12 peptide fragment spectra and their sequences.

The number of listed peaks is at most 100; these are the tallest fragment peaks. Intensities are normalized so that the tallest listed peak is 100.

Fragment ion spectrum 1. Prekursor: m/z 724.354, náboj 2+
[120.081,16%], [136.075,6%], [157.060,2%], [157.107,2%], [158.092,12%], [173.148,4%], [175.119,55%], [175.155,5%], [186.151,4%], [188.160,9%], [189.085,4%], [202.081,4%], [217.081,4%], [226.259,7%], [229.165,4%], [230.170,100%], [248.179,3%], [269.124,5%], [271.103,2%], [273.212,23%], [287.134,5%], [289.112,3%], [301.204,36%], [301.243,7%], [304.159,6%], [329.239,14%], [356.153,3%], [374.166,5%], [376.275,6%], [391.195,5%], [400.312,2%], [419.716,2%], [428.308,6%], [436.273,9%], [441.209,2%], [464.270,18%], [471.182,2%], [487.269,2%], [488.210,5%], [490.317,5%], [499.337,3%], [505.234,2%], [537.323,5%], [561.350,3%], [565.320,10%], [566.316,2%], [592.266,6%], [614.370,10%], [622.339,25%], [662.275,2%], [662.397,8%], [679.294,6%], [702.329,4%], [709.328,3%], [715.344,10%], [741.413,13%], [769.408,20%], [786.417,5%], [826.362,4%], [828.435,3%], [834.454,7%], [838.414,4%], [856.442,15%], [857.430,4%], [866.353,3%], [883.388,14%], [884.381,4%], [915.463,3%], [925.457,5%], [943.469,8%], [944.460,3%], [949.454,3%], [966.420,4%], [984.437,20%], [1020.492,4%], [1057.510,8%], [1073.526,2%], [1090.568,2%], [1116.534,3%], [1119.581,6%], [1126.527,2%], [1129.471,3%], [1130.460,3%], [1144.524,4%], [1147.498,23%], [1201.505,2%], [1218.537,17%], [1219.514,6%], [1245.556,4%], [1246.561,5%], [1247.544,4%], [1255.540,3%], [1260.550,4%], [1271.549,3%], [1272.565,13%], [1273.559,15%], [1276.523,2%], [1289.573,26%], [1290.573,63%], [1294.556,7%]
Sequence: (tmt)-AYTGFSSNSER
Reliability: secure, 99%
Mods: a TMT 6/10/11-plex tag on the N-terminus
What each peak is: [(120.081, "imm(F)"), (136.075, "imm(Y)"), (157.107, "y1-H2O"), (158.092, "y1-NH3"), (175.119, "y1"), (189.085, "int. SE-CO"), (202.081, "int. SN"), (217.081, "int. SE"), (230.170, "cleaved tag"), (271.103, "int. SSN-H2O"), (273.212, "a1"), (287.134, "y2-NH3"), (289.112, "int. SSN"), (301.204, "b1"), (304.159, "y2"), (374.166, "y3-NH3"), (391.195, "y3"), (436.273, "a2"), (464.270, "b2"), (488.210, "y4-NH3"), (505.234, "y4"), (537.323, "a3"), (565.320, "b3"), (592.266, "y5"), (622.339, "b4"), (662.275, "y6-NH3"), (679.294, "y6"), (715.344, "parent-H2O++"), (741.413, "a5"), (769.408, "b5"), (826.362, "y7"), (856.442, "b6"), (866.353, "y8-NH3"), (883.388, "y8"), (925.457, "b7-H2O"), (943.469, "b7"), (966.420, "y9-H2O"), (984.437, "y9"), (1057.510, "b8"), (1126.527, "b9-H2O"), (1130.460, "y10-NH3"), (1147.498, "y10")]

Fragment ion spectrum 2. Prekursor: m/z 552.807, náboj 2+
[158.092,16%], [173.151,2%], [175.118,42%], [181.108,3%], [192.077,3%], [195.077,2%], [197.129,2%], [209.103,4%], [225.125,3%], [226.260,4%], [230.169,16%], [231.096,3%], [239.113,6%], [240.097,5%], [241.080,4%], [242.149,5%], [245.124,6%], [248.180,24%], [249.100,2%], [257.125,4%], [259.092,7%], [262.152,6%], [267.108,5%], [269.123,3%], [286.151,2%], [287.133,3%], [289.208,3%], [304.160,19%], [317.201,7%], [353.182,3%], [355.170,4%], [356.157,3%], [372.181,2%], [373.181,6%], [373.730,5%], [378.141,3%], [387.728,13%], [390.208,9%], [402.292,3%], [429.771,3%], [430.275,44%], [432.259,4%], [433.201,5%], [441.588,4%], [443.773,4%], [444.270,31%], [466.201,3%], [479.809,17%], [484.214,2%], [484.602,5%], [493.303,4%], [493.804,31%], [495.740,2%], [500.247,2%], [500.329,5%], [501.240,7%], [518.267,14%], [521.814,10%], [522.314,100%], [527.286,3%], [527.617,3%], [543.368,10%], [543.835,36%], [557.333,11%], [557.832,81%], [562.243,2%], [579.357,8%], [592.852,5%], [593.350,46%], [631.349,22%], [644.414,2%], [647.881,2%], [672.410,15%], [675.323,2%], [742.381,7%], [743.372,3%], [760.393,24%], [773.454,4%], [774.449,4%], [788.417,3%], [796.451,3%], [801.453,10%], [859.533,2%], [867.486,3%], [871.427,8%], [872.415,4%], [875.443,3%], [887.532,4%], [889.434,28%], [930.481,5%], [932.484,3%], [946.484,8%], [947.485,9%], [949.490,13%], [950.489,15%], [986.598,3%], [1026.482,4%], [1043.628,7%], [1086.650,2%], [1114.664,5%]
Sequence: (tmt)-SLLEEER
Reliability: probable, 90%
Mods: a TMT 6/10/11-plex tag on the N-terminus
What each peak is: [(158.092, "y1-NH3"), (175.118, "y1"), (230.169, "cleaved tag"), (286.151, "y2-H2O"), (287.133, "y2-NH3"), (289.208, "a1"), (304.160, "y2"), (317.201, "b1"), (402.292, "a2"), (433.201, "y3"), (543.368, "b3"), (562.243, "y4"), (644.414, "a4"), (672.410, "b4"), (675.323, "y5"), (773.454, "a5"), (788.417, "y6"), (801.453, "b5")]

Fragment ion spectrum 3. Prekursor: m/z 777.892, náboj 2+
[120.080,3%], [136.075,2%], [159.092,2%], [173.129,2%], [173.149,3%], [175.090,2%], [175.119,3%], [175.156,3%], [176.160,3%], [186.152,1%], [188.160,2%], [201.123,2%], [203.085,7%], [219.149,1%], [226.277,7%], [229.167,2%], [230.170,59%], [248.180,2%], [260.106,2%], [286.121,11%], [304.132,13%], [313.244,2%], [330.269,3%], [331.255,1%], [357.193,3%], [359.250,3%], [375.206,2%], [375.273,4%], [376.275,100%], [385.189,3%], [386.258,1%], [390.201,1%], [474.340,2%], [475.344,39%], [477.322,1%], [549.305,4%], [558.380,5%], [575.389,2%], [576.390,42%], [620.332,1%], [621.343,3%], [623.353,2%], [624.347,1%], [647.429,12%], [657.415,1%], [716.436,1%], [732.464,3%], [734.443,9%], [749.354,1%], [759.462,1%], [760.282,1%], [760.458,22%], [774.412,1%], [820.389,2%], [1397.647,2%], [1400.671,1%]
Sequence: (tmt)-C(cam)MVEAWNFLR
Reliability: probable, 90%
Mods: a TMT 6/10/11-plex tag on the N-terminus and carbamidomethylation on C1
What each peak is: [(120.080, "imm(F)"), (159.092, "imm(W)"), (175.119, "y1"), (230.170, "cleaved tag"), (390.201, "b1"), (749.354, "b4"), (820.389, "b5")]

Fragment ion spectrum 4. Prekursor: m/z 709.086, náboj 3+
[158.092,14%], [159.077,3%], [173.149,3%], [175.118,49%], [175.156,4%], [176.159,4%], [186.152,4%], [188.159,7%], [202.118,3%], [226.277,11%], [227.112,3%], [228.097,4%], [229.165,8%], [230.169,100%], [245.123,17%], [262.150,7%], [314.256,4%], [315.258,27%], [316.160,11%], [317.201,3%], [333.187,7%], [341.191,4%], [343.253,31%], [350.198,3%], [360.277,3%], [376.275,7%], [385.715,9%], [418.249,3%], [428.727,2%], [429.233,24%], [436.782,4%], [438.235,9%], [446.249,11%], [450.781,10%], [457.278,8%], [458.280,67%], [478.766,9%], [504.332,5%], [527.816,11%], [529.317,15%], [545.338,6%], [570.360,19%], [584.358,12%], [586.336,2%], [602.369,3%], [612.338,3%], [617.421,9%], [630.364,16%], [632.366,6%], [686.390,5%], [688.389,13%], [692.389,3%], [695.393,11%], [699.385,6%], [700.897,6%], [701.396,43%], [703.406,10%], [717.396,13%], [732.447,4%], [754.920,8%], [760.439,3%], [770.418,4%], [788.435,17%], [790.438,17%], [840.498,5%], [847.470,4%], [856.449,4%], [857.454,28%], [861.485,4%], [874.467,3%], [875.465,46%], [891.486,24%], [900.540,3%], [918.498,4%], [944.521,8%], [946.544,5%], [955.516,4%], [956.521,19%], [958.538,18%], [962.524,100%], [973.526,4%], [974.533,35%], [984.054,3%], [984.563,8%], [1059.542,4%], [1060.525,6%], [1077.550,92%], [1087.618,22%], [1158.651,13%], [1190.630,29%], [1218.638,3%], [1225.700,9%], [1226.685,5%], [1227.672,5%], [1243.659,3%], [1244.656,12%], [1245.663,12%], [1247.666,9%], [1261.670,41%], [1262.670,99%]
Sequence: (tmt)-SEPK(tmt)PGLPEDLQK(tmt)
Reliability: probable, 90%
Mods: a TMT 6/10/11-plex tag on the N-terminus, a TMT 6/10/11-plex tag on K4 and a TMT 6/10/11-plex tag on K13
What each peak is: [(230.169, "cleaved tag"), (317.201, "b1"), (376.275, "y1"), (418.249, "a2"), (446.249, "b2"), (450.781, "b4++"), (504.332, "y2"), (527.816, "b6++"), (584.358, "b7++"), (617.421, "y3"), (703.406, "parent-NH3+++"), (732.447, "y4"), (754.920, "b10++"), (840.498, "y11++"), (861.485, "y5"), (958.538, "y6"), (1225.700, "y9")]

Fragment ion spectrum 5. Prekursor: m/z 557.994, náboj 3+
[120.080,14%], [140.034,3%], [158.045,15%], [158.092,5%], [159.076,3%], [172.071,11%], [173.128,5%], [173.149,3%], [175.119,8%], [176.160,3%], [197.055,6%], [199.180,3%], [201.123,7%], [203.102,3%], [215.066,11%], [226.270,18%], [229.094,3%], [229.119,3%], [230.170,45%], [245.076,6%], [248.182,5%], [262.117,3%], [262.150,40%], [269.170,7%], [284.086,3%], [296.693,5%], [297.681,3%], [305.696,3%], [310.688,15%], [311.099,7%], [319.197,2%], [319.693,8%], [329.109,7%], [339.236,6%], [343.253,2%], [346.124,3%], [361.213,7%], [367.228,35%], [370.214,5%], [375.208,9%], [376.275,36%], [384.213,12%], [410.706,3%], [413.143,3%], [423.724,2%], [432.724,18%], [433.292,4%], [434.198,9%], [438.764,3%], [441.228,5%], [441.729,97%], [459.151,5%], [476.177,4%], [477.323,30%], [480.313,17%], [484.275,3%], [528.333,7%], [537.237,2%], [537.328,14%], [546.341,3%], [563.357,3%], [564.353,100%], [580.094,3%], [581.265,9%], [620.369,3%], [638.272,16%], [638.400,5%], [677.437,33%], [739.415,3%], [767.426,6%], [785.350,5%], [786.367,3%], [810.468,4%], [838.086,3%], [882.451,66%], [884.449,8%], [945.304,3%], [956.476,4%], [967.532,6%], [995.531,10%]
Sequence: (tmt)-HLGTEDIISTK(tmt)
Reliability: secure, 99%
Mods: a TMT 6/10/11-plex tag on the N-terminus and a TMT 6/10/11-plex tag on K11
What each peak is: [(159.076, "int. GT"), (173.128, "int. IS-CO"), (201.123, "int. IS"), (229.119, "int. DI"), (230.170, "cleaved tag"), (245.076, "int. ED"), (269.170, "b3++"), (310.688, "b4-H2O++"), (319.693, "b4++"), (339.236, "a1"), (346.124, "int. TED"), (367.228, "b1"), (375.208, "b5-H2O++"), (376.275, "y1"), (384.213, "b5++"), (432.724, "b6-H2O++"), (441.729, "b6++"), (477.323, "y2"), (480.313, "b2"), (537.328, "b3"), (546.341, "y3-H2O"), (564.353, "y3"), (620.369, "b4-H2O"), (677.437, "y4"), (767.426, "b5"), (882.451, "b6"), (967.532, "a7"), (995.531, "b7")]

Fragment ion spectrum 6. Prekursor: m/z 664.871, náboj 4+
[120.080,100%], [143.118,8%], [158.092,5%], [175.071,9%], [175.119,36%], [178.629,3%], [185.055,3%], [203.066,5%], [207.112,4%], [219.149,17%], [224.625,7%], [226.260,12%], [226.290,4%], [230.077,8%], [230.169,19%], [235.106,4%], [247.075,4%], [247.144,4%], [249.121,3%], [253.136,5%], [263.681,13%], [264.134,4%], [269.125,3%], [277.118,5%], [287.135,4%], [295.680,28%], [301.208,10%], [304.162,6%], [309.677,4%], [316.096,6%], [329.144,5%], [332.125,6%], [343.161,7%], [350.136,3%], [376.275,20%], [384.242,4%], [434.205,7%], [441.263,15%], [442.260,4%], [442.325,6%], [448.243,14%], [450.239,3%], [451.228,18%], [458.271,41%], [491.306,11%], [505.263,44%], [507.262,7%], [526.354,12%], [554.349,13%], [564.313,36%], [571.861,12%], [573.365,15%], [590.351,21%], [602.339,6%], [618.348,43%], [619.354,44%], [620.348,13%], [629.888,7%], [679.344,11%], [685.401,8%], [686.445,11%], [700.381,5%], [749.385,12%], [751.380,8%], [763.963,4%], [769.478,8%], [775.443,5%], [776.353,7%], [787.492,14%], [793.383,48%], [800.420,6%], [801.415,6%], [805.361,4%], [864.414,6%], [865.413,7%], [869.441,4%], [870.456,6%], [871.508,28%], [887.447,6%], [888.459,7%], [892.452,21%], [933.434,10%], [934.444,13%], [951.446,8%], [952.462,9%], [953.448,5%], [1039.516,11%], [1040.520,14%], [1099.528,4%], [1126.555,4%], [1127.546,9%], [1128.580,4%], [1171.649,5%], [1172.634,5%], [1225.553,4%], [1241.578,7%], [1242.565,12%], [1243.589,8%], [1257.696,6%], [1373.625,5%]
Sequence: (tmt)-VLMLTLQNDPPSLETGVQDK(tmt)
Reliability: probable, 90%
Mods: a TMT 6/10/11-plex tag on the N-terminus and a TMT 6/10/11-plex tag on K20
What each peak is: [(230.169, "cleaved tag"), (376.275, "y1"), (442.325, "b2"), (491.306, "y2"), (573.365, "b3"), (602.339, "y3-NH3"), (619.354, "y3"), (686.445, "b4"), (700.381, "y11++"), (749.385, "y12-NH3++"), (769.478, "b5-H2O"), (775.443, "y5"), (787.492, "b5"), (1257.696, "b9")]

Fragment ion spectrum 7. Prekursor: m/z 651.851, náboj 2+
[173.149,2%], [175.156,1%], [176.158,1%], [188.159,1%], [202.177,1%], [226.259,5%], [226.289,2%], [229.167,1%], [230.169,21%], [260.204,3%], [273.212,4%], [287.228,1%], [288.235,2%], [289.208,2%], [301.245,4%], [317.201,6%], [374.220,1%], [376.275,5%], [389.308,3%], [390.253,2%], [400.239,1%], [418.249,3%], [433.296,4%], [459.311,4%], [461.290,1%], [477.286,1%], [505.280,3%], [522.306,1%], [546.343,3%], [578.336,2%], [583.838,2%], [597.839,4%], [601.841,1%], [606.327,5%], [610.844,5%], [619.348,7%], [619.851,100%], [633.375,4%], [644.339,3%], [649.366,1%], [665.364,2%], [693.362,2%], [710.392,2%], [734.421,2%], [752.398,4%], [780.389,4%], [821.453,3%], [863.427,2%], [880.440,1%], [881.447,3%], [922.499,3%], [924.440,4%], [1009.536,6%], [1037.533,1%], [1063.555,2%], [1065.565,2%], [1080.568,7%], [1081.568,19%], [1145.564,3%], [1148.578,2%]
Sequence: (tmt)-STSTSSM(ox)K(tmt)
Reliability: probable, 90%
Mods: a TMT 6/10/11-plex tag on the N-terminus, oxidation on M7 and a TMT 6/10/11-plex tag on K8
What each peak is: [(230.169, "cleaved tag"), (289.208, "a1"), (317.201, "b1"), (376.275, "y1"), (390.253, "a2"), (400.239, "b2-H2O"), (418.249, "b2"), (459.311, "y2-CH4SO"), (477.286, "a3"), (505.280, "b3"), (546.343, "y3-CH4SO"), (578.336, "a4"), (606.327, "b4"), (619.851, "parent-CH4SO++"), (633.375, "y4-CH4SO"), (665.364, "a5"), (693.362, "b5"), (734.421, "y5-CH4SO"), (752.398, "a6"), (780.389, "b6"), (821.453, "y6-CH4SO"), (863.427, "b7-CH4SO"), (922.499, "y7-CH4SO")]

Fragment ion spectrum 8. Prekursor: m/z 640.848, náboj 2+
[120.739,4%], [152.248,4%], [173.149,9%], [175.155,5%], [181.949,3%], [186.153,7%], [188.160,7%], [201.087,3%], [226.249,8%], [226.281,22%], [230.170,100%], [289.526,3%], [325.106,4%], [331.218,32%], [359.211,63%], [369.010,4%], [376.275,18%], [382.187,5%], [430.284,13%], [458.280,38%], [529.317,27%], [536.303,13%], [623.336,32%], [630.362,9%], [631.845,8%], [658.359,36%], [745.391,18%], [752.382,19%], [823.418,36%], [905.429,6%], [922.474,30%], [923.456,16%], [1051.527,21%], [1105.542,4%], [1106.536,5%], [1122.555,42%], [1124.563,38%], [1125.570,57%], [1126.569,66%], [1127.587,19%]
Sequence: (tmt)-EVAESC(cam)K(tmt)
Reliability: secure, 99%
Mods: a TMT 6/10/11-plex tag on the N-terminus, carbamidomethylation on C6 and a TMT 6/10/11-plex tag on K7
What each peak is: [(201.087, "int. AE"), (230.170, "cleaved tag"), (331.218, "a1"), (359.211, "b1"), (376.275, "y1"), (430.284, "a2"), (458.280, "b2"), (529.317, "b3"), (536.303, "y2"), (623.336, "y3"), (630.362, "a4"), (631.845, "parent-H2O++"), (658.359, "b4"), (745.391, "b5"), (752.382, "y4"), (823.418, "y5"), (905.429, "b6"), (922.474, "y6")]

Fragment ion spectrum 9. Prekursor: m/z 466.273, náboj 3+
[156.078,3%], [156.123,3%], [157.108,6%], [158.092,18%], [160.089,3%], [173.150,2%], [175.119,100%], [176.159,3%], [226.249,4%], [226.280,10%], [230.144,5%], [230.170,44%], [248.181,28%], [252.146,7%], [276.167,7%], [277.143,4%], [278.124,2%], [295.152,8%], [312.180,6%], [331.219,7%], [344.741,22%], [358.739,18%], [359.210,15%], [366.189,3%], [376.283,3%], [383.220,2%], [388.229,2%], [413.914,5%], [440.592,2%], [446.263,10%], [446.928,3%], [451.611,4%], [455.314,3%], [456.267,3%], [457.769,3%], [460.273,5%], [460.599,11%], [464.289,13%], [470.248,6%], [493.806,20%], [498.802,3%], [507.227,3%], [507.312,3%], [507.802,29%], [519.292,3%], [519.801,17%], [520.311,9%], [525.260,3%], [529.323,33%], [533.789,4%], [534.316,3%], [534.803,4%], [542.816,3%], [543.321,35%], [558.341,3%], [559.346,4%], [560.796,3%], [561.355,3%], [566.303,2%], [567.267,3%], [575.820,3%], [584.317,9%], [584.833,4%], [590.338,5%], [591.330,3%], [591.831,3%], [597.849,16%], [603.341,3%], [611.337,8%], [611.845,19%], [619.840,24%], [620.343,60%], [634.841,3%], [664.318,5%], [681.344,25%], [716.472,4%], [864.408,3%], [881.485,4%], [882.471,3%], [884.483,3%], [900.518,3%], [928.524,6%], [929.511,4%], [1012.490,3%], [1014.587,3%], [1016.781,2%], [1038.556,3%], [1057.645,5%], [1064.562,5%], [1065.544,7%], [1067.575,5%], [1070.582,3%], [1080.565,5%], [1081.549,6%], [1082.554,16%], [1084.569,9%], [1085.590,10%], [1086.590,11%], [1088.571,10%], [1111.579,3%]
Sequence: (tmt)-EK(tmt)PNSAHR
Reliability: secure, 99%
Mods: a TMT 6/10/11-plex tag on the N-terminus and a TMT 6/10/11-plex tag on K2
What each peak is: [(157.108, "y1-H2O"), (158.092, "y1-NH3"), (175.119, "y1"), (230.170, "cleaved tag"), (295.152, "y2-NH3"), (312.180, "y2"), (331.219, "a1"), (358.739, "b2++"), (359.210, "b1"), (366.189, "y3-NH3"), (383.220, "y3"), (460.273, "parent-H2O+++"), (460.599, "parent-NH3+++"), (464.289, "b4++"), (470.248, "y4"), (498.802, "b5-H2O++"), (507.802, "b5++"), (519.801, "y7++"), (534.316, "b6-H2O++"), (534.803, "b6-NH3++"), (543.321, "b6++"), (567.267, "y5-NH3"), (603.341, "b7-NH3++"), (611.845, "b7++"), (664.318, "y6-NH3"), (681.344, "y6"), (716.472, "b2"), (1014.587, "b5")]

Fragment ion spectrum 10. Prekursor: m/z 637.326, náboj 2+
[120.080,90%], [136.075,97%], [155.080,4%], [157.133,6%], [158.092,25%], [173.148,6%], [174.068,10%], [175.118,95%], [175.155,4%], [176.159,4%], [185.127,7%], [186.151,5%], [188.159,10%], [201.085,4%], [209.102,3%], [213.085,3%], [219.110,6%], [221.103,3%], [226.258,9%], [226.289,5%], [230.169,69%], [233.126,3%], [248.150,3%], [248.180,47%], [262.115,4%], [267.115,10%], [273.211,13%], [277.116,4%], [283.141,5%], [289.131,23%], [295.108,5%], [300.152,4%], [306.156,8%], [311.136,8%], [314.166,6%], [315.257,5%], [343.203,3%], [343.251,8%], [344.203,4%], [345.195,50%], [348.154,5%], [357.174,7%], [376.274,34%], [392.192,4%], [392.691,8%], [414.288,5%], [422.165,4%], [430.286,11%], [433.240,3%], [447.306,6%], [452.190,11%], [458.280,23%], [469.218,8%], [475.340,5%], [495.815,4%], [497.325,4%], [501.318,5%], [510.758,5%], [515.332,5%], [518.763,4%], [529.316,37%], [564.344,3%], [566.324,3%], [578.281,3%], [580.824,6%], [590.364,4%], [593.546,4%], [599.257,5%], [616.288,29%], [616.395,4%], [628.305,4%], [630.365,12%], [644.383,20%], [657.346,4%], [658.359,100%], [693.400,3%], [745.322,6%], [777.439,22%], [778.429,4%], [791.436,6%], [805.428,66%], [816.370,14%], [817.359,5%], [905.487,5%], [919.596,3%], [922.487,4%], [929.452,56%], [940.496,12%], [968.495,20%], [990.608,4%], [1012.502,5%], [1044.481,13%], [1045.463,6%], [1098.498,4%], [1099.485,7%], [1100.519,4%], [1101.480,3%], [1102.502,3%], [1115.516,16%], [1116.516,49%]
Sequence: (tmt)-DLAEFYMR
Reliability: secure, 99%
Mods: a TMT 6/10/11-plex tag on the N-terminus
What each peak is: [(120.080, "imm(F)"), (136.075, "imm(Y)"), (157.133, "int. LA-CO"), (158.092, "y1-NH3"), (175.118, "y1"), (185.127, "int. LA"), (201.085, "int. AE"), (230.169, "cleaved tag"), (267.115, "int. YM-CO"), (277.116, "int. EF"), (283.141, "int. FY-CO"), (289.131, "y2-NH3"), (295.108, "int. YM"), (306.156, "y2"), (311.136, "int. FY"), (345.195, "b1"), (348.154, "int. AEF"), (430.286, "a2"), (452.190, "y3-NH3"), (458.280, "b2"), (469.218, "y3"), (501.318, "a3"), (529.316, "b3"), (599.257, "y4-NH3"), (616.288, "y4"), (630.365, "a4"), (658.359, "b4"), (745.322, "y5"), (805.428, "b5"), (816.370, "y6"), (929.452, "y7"), (940.496, "a6"), (968.495, "b6")]

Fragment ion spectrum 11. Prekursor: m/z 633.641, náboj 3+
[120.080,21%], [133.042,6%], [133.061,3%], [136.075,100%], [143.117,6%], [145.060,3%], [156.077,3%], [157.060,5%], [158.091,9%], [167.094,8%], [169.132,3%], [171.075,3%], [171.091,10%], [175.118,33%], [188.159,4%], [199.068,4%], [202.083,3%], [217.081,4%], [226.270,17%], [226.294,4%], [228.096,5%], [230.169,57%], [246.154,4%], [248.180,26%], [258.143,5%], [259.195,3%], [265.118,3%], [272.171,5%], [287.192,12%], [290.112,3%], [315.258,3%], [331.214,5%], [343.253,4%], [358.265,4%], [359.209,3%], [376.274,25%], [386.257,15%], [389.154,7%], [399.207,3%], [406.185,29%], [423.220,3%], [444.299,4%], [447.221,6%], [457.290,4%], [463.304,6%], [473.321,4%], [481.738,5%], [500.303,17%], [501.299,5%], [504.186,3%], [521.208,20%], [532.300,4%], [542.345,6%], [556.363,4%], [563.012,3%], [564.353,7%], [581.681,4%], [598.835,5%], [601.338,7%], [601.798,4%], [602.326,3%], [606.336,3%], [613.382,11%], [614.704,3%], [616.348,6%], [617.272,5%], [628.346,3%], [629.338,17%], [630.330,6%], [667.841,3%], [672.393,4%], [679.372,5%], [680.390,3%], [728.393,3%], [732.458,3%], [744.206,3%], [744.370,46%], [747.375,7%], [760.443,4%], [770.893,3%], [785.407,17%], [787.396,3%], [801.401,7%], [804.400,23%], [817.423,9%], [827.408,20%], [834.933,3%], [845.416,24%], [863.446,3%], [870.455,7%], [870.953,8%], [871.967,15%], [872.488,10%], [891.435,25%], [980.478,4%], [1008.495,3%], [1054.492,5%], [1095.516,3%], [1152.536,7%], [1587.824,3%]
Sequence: (tmt)-GVNEDTYSGILDC(cam)AR
Reliability: secure, 99%
Mods: a TMT 6/10/11-plex tag on the N-terminus and carbamidomethylation on C13
What each peak is: [(133.042, "imm(C(cam))"), (136.075, "imm(Y)"), (145.060, "int. SG"), (158.091, "y1-NH3"), (175.118, "y1"), (217.081, "int. DT"), (230.169, "cleaved tag"), (246.154, "y2"), (258.143, "int. SGI"), (259.195, "a1"), (265.118, "int. TY"), (287.192, "b1"), (358.265, "a2"), (386.257, "b2"), (389.154, "y3-NH3"), (406.185, "y3"), (500.303, "b3"), (504.186, "y4-NH3"), (521.208, "y4"), (617.272, "y5-NH3"), (629.338, "b4"), (744.370, "b5"), (747.375, "y6"), (804.400, "y7"), (817.423, "a6"), (827.408, "b6-H2O"), (845.416, "b6"), (891.435, "y8"), (980.478, "a7"), (1008.495, "b7"), (1054.492, "y9"), (1095.516, "b8"), (1152.536, "b9")]

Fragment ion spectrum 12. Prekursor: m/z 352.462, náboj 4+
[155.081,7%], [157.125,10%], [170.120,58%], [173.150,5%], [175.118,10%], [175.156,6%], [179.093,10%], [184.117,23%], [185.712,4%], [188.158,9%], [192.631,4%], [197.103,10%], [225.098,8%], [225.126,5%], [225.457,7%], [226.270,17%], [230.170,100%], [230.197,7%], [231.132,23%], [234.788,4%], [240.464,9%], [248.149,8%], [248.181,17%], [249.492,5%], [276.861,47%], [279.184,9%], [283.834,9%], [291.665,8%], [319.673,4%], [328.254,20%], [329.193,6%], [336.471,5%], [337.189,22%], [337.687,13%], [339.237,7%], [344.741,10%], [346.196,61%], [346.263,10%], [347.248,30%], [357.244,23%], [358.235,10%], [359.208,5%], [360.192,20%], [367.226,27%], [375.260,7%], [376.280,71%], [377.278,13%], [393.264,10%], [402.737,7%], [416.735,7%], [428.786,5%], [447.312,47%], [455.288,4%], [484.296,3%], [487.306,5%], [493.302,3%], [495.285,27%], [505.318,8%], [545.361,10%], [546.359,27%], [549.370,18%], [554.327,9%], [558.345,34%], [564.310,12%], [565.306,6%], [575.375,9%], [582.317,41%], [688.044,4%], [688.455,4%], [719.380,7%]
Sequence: (tmt)-HQSHLQAK(tmt)
Reliability: secure, 99%
Mods: a TMT 6/10/11-plex tag on the N-terminus and a TMT 6/10/11-plex tag on K8
What each peak is: [(184.117, "b1++"), (230.170, "cleaved tag"), (240.464, "b4+++"), (248.149, "b2++"), (291.665, "b3++"), (339.237, "a1"), (360.192, "b4++"), (367.226, "b1"), (376.280, "y1"), (416.735, "b5++"), (447.312, "y2"), (495.285, "b2"), (554.327, "a3"), (558.345, "y3-NH3"), (564.310, "b3-H2O"), (575.375, "y3"), (582.317, "b3"), (688.455, "y4"), (719.380, "b4")]

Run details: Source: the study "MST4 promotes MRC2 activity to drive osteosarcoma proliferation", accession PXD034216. Organism: Homo sapiens. Recorded for this sample: strain: SaOS-2; material: osteosarcoma cells; tmt mix: MST4 overexpression and empty vector control, three replicates each. Digestion protease: trypsin. The fragmentation method was HCD, and the measurements were made on Orbitrap Fusion.